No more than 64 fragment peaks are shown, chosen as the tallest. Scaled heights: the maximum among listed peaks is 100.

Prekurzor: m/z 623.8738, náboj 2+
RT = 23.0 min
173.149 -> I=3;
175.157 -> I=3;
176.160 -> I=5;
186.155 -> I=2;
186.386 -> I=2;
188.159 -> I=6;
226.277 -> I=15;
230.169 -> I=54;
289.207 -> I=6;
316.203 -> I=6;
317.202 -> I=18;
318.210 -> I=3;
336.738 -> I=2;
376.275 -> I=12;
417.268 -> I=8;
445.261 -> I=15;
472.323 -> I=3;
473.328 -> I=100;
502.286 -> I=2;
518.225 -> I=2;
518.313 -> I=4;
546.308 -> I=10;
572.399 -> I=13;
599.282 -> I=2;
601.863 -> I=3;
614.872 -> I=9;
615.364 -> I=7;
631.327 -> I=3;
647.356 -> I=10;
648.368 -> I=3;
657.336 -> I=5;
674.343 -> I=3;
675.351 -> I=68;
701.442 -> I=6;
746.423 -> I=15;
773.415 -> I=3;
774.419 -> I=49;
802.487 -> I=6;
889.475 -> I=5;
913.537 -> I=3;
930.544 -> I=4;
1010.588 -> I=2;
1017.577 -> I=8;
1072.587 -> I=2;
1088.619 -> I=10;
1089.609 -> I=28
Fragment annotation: cleaved tag = 230.169 | a1 = 289.207 | b1 = 317.202 | y1 = 376.275 | a2 = 417.268 | b2 = 445.261 | y2 = 473.328 | a3 = 518.313 | b3 = 546.308 | y3 = 572.399 | precursor-18^2 = 614.872 | precursor-17^2 = 615.364 | a4 = 647.356 | b4-18 = 657.336 | b4 = 675.351 | y4 = 701.442 | a5 = 746.423 | b5 = 774.419 | y5 = 802.487 | y6 = 930.544
Leading candidate: [+229.1629]-SQTEVPK[+229.1629]
Estimated confidence: 0.99
Modifications: a TMT 6/10/11-plex tag on the N-terminus and a TMT 6/10/11-plex tag on K7
Elemental formula: C49[13C]8H97N11[15N]2O17
Matched intensity: 76%

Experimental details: Species sampled: Homo sapiens. Experimental condition: strain: SaOS-2; material: osteosarcoma cells; tmt mix: MST4 overexpression and empty vector control, three replicates each. The enzyme used for digestion was trypsin. The measurements used Orbitrap Fusion as the mass spectrometer and HCD for fragmentation.